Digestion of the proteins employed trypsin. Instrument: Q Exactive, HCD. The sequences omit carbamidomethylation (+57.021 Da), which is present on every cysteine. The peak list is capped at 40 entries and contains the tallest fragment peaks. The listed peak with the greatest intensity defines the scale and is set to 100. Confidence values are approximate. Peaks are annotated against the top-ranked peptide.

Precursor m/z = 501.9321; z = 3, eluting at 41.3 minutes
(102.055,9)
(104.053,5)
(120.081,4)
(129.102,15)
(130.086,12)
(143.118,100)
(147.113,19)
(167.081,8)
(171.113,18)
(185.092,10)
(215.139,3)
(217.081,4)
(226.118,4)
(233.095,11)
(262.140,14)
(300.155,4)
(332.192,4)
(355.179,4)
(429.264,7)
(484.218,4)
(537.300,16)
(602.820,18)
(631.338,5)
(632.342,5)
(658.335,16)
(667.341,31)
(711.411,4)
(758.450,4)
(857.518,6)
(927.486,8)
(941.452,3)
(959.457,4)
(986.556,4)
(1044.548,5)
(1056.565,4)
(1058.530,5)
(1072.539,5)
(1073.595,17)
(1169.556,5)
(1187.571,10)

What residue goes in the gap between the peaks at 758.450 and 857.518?
The peaks are 99.068 apart, matching valine (V) with residue mass 99.068.

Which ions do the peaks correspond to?
a2 at 143.118 | y11 2+ at 667.341 | y1 at 147.113 | y10 2+ at 602.820 | b2 at 171.113 | y9 at 1073.595 | y9 2+ at 537.300 | y11-H2O 2+ at 658.335 | y1-H2O at 129.102 | y2 at 262.140 | y1-NH3 at 130.086 | immonium E at 102.055 | y7 2+ at 429.264 | y7 at 857.518 | immonium M at 104.053 | y8 at 986.556 | y6 at 758.450 | b3 at 300.155 | y9-NH3 at 1056.565 | int(SE) at 217.081

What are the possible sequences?
- GIEMSEVRLNLDK: almost certain

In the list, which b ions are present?
b2 and b3.

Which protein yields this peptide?
Dihydrolipoyl dehydrogenase, mitochondrial (DLD, P09622), residues 110 to 122.